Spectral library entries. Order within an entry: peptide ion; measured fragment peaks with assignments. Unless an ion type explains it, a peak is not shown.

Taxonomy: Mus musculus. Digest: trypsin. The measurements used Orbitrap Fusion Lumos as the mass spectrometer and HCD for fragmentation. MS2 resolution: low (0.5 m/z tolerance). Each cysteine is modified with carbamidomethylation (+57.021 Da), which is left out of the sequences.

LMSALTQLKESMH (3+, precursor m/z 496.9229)
156.2 29 y1
217.3 53 a2
245.2 12 b2
332.2 4 b3
374.2 6 y3
487.5 20 y8^2
491.0 4 parent-18^3
543.8 16 y9^2
579.3 12 y10^2
623.1 100 y11^2
631.3 17 y5
679.5 9 y12-18^2
688.5 23 y12^2
744.4 9 y6
872.4 6 y7
873.4 4 y7 M+1
973.5 13 y8
974.4 7 y8 M+1
1086.6 2 y9
1087.6 1 y9 M+1
1202.5 1 b11
How sure: 0.99